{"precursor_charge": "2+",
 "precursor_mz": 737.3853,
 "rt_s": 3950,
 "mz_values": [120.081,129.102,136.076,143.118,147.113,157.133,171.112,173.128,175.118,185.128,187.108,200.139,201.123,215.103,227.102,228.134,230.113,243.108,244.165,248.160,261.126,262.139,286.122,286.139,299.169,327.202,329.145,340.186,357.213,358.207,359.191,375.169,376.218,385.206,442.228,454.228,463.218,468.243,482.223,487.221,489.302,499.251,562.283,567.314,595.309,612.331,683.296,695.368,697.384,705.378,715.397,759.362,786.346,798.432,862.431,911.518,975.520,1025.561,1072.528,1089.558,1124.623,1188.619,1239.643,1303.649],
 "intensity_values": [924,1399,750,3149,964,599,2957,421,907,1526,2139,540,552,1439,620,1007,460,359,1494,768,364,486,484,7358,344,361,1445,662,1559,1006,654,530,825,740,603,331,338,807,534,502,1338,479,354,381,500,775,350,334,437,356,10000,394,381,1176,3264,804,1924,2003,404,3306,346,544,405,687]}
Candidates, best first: {"AVDVNLM(ox)PEIQTK": 0.99}
Mods: oxidation on M7
Theoretical neutral mass: 1472.7545 Da
Precursor error: +1.1 ppm
Cleavages seen: 10 of 12
Protein: Golgi apparatus protein 1 (GLG1, A0A2B4RWU0)
Protein positions: 772-784
Organism: Stylophora pistillata
Peak labels: y1-H2O (129.102), a2 (143.118), y1 (147.113), b2 (171.112), int(VD-CO) (187.108), int(NL-CO) (200.139), int(VD) (215.103), int(PE) (227.102), int(NL) (228.134), int(QT) (230.113), y2 (248.160), int(LM(ox)) (261.126), b3 (286.139), int(VNL) (327.202), int(DVN) (329.145), int(PEI) (340.186), a4 (357.213), y3-H2O (358.207), y3-NH3 (359.191), int(NLM(ox)) (375.169), y3 (376.218), b4 (385.206), int(DVNL) (442.228), int(PEIQ) (468.243), b5-NH3 (482.223), int(LM(ox)PE) (487.221), y4 (489.302), b5 (499.251), b6-NH3 (595.309), b6 (612.331), b7-CH4SO (695.368), y6-H2O (697.384), precursor-CH4SO++ (705.378), y6 (715.397), b7 (759.362), y7-CH4SO (798.432), y7 (862.431), y8-CH4SO (911.518), y8 (975.520), y9-CH4SO (1025.561), y9-NH3 (1072.528), y9 (1089.558), y10-CH4SO (1124.623), y10 (1188.619), y11 (1303.649)

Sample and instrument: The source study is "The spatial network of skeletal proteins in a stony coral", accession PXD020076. The sample material stems from Stylophora pistillata. Sample conditions: material: skeleton (cleaned skeletal powder); treatment: BS3 cross-linking; extract: EDTA-insoluble skeletal organic matrix. The proteins were cleaved with trypsin. Source instrument: Q Exactive HF.